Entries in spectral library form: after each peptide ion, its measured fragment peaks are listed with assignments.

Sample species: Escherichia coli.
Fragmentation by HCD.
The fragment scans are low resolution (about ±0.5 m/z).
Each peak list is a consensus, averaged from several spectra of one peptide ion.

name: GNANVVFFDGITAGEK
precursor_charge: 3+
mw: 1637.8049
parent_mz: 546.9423
mzs: [1084.57, 961.53, 960.51, 959.53, 958.57, 938.52, 937.46, 860.59, 859.55, 858.54, 857.51, 832.54, 831.44, 791.48, 790.48, 777.51, 744.50, 743.53, 742.52, 716.46, 676.38, 675.44, 632.32, 631.40, 630.38, 629.43, 603.39, 573.44, 558.34, 542.34, 541.32, 538.19, 516.43, 506.21, 505.33, 493.32, 456.29, 439.27, 431.39, 430.37, 428.24, 426.23, 404.24, 355.24, 350.09, 349.22, 348.22, 333.16, 331.16, 330.17, 318.25, 317.23, 314.19, 313.20, 267.16, 235.14, 234.17, 233.11, 217.12, 207.06, 206.12, 205.19, 204.24, 201.15]
intensities: [16, 21, 75, 23, 20, 16, 15, 29, 100, 61, 37, 17, 36, 16, 51, 22, 24, 27, 18, 18, 22, 51, 14, 47, 55, 52, 25, 16, 14, 19, 22, 21, 21, 26, 68, 14, 22, 17, 13, 21, 17, 15, 17, 14, 20, 19, 29, 21, 15, 16, 15, 23, 14, 21, 17, 22, 28, 19, 23, 22, 19, 48, 36, 21]
label: ["y10", null, null, null, null, null, "y9", null, null, null, null, null, null, null, "y8", null, null, null, null, null, "y7 13C", "y7", null, null, null, null, null, null, null, null, "precursor-H2O+++", null, null, "y5 13C", "y5", null, "b5", "b5-NH3", null, null, null, null, "y4", null, null, null, null, "y3", null, null, null, null, null, null, null, null, null, null, null, null, null, null, null, null]
Match confidence: 99%